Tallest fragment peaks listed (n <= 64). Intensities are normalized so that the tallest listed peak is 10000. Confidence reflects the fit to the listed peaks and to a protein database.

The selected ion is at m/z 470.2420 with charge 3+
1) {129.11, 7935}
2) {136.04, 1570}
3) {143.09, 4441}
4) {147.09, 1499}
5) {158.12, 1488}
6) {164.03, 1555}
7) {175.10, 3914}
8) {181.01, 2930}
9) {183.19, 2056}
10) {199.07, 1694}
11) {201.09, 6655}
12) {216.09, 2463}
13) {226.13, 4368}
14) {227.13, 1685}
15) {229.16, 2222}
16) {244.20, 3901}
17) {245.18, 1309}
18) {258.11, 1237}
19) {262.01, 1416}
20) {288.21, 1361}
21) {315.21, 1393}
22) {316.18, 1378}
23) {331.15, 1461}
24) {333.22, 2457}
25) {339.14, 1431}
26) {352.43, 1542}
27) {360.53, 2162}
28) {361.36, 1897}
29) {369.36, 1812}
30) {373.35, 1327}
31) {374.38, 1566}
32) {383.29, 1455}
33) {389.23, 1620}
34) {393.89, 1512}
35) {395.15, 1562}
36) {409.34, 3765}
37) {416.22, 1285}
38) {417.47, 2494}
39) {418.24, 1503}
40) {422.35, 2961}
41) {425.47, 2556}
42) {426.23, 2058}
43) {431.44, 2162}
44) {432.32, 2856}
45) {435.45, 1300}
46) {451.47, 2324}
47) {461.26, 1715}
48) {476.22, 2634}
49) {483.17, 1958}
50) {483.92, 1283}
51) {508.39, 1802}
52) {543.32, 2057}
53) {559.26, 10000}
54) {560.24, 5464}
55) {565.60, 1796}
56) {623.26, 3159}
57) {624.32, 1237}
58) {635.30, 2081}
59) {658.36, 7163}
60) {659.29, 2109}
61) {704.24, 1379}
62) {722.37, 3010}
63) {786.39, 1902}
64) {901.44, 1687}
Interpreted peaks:
  175.10 y1 +R
  288.21 y2 +L
  389.23 y3 +T
  476.22 y4 +S
  623.26 y5 +M(ox)
  722.37 y6 +V
  483.17 y8^2 +DK
  216.09 b2 +SQ
  331.15 b3 +D
  559.26 b5 +LD
  786.39 b7 +KV
  393.89 b7^2
  158.12 y1-NH3
  199.07 b2-NH3
  416.22 a4
  624.32 y5 isotope
What it could be:
#1 SQDLDKVM(ox)STLR	confident
Modified residues: oxidation on M8; Elemental formula: C57H101N17O22S; Calculated mass: 1407.7028 Da; Bonds covered: 10 of 11; Protein: NIF3-like protein 1 (Nif3l1, Q9EQ80); Protein positions: 175-186; Residues the ladder does not order: S1-Q2

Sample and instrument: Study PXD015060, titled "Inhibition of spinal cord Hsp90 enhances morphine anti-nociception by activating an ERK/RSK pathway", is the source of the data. organism=Mus musculus. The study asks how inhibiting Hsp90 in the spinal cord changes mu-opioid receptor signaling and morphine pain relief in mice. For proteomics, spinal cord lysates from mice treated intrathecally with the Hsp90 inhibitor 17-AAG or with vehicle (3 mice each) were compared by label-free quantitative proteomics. These spectra were measured on Orbitrap Fusion Lumos. Fragment m/z values are accurate only to about 0.5.